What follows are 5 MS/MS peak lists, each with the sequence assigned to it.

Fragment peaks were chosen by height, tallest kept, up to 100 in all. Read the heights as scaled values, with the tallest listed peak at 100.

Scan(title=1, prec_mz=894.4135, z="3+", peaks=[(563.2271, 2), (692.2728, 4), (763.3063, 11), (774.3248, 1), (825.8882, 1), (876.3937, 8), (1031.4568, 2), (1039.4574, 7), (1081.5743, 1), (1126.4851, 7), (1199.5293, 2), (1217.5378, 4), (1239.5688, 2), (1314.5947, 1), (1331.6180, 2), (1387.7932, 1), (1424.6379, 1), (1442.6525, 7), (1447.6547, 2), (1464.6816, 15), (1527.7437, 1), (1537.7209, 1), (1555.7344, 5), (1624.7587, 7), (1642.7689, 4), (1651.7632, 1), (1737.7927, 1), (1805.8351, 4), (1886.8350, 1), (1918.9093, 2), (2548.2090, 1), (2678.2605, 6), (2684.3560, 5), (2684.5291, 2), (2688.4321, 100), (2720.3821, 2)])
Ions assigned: 563.2271 (y5) | 692.2728 (y6) | 763.3063 (y7) | 774.3248 (b5) | 825.8882 (y14^2) | 876.3937 (y8) | 1031.4568 (b8) | 1039.4574 (y9) | 1126.4851 (y10) | 1199.5293 (b9-H2O) | 1217.5378 (b9) | 1239.5688 (y11) | 1314.5947 (b10) | 1424.6379 (b11-H2O) | 1442.6525 (b11) | 1447.6547 (y13-NH3) | 1464.6816 (y13) | 1527.7437 (a12) | 1537.7209 (b12-H2O) | 1555.7344 (b12) | 1624.7587 (b13-H2O) | 1642.7689 (b13) | 1737.7927 (y15) | 1805.8351 (b14) | 1918.9093 (b15)
Proposed peptide: YYFYHGLSWPQLSYIAEDEDGK
Probability correct: 99%
Precursor mass error: +2.4 ppm
Order taken from the database: Y1-H5, G6-L7, D18-K22

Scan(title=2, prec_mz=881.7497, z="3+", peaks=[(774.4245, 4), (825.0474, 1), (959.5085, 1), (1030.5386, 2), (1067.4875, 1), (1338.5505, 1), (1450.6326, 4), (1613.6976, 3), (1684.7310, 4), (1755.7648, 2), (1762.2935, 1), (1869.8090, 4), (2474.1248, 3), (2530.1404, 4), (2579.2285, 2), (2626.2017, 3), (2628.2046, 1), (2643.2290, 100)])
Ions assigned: 774.4245 (y7) | 825.0474 (y22^3) | 959.5085 (y9) | 1030.5386 (y10) | 1450.6326 (b13) | 1613.6976 (b14) | 1684.7310 (b15) | 1755.7648 (b16) | 1869.8090 (b17) | 2530.1404 (y23) | 2643.2290 (prec)
Proposed peptide: LGPGWSHSC[Carbamidomethyl]HAM[Oxidation]LYAANPGQLFGR
Probability correct: 90%
Precursor mass error: +0.1 ppm
Order taken from the database: P3-L13, P18-R24

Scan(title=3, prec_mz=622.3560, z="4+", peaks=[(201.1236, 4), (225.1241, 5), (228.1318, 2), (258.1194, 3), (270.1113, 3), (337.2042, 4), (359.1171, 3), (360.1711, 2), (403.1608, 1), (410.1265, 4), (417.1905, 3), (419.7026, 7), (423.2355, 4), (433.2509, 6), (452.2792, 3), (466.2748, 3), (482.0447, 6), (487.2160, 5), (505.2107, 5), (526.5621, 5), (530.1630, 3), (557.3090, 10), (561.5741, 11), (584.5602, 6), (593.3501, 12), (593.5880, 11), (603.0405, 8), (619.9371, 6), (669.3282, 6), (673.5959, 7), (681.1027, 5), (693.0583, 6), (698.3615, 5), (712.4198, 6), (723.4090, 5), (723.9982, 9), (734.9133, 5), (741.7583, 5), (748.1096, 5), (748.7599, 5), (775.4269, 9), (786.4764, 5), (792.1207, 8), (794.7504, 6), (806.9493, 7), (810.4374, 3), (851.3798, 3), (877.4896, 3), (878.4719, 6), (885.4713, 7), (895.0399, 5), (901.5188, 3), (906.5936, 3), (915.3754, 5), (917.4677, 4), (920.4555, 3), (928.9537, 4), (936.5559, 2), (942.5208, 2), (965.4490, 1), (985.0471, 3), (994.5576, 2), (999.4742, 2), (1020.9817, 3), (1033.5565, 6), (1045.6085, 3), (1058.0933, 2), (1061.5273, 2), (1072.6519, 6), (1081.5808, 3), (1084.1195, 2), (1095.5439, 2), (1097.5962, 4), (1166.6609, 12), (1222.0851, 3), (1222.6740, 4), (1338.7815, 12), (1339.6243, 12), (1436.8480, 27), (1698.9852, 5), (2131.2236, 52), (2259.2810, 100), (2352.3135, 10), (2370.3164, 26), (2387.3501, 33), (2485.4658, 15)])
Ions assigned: 201.1236 (int. LS) | 228.1318 (b2) | 698.3615 (y5) | 895.0399 (b15^2) | 920.4555 (b7-NH3) | 936.5559 (b16-H2O^2) | 1033.5565 (b8-NH3) | 1436.8480 (y12) | 2131.2236 (y17) | 2259.2810 (y18) | 2370.3164 (y19-NH3) | 2387.3501 (y19)
Proposed peptide: VQQYYRVLVAVLLSRTWHVR
Probability correct: 85%
Precursor mass error: -4.9 ppm
Order taken from the database: Y4-L8, V9-R15, T16-R20

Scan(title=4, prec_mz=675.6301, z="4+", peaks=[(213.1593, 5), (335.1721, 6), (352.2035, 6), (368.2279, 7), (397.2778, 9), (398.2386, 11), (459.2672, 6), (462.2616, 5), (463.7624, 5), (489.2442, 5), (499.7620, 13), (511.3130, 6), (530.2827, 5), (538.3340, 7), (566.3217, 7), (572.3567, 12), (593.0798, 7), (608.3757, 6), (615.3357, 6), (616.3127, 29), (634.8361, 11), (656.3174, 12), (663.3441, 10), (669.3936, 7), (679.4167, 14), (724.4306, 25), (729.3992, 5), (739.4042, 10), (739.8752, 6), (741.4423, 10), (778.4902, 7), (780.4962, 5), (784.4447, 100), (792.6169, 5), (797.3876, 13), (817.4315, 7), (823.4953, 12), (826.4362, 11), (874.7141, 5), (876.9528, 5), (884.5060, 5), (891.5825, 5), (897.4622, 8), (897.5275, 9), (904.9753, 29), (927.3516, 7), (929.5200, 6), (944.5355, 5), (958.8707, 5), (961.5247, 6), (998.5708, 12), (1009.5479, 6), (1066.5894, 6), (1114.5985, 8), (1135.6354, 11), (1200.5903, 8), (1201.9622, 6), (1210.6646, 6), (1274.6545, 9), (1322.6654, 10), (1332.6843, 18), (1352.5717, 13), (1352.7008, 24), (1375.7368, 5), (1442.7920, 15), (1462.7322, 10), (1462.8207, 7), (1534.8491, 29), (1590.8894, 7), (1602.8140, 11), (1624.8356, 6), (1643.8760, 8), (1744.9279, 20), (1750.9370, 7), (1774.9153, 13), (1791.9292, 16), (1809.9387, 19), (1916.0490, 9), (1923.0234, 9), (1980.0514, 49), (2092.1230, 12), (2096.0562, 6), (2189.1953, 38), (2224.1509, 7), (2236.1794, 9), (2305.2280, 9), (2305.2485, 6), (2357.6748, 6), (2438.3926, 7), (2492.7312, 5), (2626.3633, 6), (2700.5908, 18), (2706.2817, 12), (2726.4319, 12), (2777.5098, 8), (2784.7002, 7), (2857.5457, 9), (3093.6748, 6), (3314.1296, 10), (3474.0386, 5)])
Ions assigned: 213.1593 (b2) | 397.2778 (b4) | 608.3757 (b7) | 778.4902 (b9) | 784.4447 (y6) | 891.5825 (b10) | 897.5275 (y7) | 904.9753 (y15^2) | 929.5200 (y16-CH4SO^2) | 961.5247 (y16^2) | 998.5708 (y8) | 1114.5985 (y20-H2O^2) | 1135.6354 (y9) | 1462.8207 (y12) | 1643.8760 (y14-H2O) | 1791.9292 (y15-NH3) | 1916.0490 (b19) | 2092.1230 (y18) | 2189.1953 (y19)
Proposed peptide: LVLAGGPLGIM[Oxidation]QAVLDHTIPYLHVR
Probability correct: 90%
Precursor mass error: -2.9 ppm
Order taken from the database: L1-V2, L3-A4, L8-G9, M11-A13, V14-D16, P20-R25

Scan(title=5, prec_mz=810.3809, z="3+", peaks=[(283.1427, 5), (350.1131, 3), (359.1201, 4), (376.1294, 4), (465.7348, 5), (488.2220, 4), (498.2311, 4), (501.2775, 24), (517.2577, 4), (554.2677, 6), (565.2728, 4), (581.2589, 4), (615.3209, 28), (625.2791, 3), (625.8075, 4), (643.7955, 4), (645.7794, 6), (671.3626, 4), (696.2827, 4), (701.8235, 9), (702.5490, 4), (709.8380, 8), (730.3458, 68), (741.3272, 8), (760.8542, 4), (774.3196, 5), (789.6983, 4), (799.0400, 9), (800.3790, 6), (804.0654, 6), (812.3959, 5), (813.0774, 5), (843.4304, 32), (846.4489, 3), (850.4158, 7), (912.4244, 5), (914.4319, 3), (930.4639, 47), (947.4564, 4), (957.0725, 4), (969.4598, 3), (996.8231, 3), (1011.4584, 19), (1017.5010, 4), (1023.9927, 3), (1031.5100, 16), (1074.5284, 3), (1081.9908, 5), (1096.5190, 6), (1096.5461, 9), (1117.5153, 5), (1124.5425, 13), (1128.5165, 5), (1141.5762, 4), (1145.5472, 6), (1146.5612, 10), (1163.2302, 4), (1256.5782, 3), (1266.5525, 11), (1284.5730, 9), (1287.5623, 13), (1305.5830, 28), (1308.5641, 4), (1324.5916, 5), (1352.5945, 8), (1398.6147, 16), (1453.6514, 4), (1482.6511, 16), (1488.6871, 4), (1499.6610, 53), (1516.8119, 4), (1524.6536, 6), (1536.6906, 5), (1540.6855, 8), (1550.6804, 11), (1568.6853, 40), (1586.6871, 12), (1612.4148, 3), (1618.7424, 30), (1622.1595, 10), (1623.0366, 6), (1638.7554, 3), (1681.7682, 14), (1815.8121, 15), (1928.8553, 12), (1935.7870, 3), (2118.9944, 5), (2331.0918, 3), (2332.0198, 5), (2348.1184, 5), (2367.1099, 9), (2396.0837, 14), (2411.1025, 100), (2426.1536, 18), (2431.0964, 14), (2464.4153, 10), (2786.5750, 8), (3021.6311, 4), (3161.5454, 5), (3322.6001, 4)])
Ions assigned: 283.1427 (a2) | 376.1294 (int. C[Carbamidomethyl]NT) | 465.7348 (y8^2) | 501.2775 (y4) | 615.3209 (y5) | 696.2827 (b5) | 709.8380 (y12^2) | 730.3458 (y6) | 741.3272 (b12-H2O^2) | 843.4304 (y7) | 930.4639 (y8) | 947.4564 (b8-CH4SO) | 1011.4584 (b8) | 1031.5100 (y9) | 1096.5461 (a9) | 1124.5425 (b9) | 1128.5165 (y10-NH3) | 1145.5472 (y10) | 1256.5782 (a10) | 1266.5525 (b10-H2O) | 1284.5730 (b10) | 1287.5623 (y11-H2O) | 1305.5830 (y11) | 1398.6147 (b11) | 1499.6610 (b12) | 1568.6853 (b13-H2O) | 1586.6871 (b13) | 1681.7682 (b14-H2O) | 1928.8553 (b16) | 2118.9944 (y18)
Proposed peptide: FYTM[Oxidation]HLTTLC[Carbamidomethyl]NTSLDNPTQR
Probability correct: 99%
Precursor mass error: +2.4 ppm
Order taken from the database: F1-Y2, T3-H5, L6-T8, P17-R20

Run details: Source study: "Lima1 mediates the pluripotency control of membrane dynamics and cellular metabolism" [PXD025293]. Source species: Mus musculus. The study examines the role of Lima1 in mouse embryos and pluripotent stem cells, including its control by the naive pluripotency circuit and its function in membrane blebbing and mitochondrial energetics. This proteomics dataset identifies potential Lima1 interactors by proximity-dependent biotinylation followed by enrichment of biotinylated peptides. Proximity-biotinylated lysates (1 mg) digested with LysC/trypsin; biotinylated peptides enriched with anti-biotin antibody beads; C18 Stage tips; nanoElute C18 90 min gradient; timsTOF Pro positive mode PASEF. Enzyme: trypsin. Analysis was carried out on timsTOF Pro. These are deconvoluted peaks, so an ion of higher charge, the precursor included, can appear at its 1+ m/z.